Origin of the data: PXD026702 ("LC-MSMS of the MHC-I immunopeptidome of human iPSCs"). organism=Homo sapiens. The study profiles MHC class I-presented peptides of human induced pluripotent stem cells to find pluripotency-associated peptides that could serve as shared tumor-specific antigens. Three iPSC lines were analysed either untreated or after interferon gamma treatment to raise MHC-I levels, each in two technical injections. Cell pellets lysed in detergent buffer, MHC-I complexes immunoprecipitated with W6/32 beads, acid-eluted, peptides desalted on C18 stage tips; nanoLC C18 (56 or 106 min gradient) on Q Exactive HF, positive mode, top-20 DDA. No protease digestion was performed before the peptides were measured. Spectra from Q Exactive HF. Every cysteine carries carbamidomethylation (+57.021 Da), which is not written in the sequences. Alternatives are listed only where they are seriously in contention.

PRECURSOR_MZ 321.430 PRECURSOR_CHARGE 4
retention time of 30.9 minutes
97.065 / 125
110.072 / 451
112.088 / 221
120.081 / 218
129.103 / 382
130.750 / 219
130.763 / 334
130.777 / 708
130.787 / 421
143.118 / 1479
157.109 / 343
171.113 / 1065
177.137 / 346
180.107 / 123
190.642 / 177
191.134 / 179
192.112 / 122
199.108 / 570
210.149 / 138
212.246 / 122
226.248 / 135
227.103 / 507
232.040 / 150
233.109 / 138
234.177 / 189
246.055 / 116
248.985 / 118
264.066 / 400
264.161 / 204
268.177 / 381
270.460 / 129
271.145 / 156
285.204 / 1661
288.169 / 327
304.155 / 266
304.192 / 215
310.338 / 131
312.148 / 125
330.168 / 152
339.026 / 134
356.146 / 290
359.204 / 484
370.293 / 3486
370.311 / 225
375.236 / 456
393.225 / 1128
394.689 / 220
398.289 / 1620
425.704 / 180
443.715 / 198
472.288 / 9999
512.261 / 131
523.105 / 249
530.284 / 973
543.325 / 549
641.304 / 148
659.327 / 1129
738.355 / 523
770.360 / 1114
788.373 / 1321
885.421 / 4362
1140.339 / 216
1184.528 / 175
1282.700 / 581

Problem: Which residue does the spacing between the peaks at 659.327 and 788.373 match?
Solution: Gap 129.046: glutamate (E), residue mass 129.043.

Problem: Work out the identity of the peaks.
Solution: y7 at 885.421; a3 at 370.293; b2 at 285.204; b3 at 398.289; y6 at 788.373; y5 at 659.327; y3 at 393.225; y6-H2O at 770.360; y4 at 530.284; precursor at 1282.700; internal PE-CO at 199.108; internal PE at 227.103; imm H at 110.072; b2-NH3 at 268.177; internal PEE at 356.146; imm R-NH3 at 112.088; y6^2 at 394.689; imm F at 120.081; b3-NH3^2 at 191.134; b3-H2O^2 at 190.642; y5^2 at 330.168

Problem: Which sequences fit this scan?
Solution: RKLPEEHARF, probability 99%

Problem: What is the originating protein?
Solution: Protein kinase C iota type (PRKCI, P41743), residues 348 to 357; the same sequence is also encoded elsewhere (other genes: 1).

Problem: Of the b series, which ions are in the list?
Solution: b2 and b3.

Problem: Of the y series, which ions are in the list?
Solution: y3, y4, y5, y6 and y7.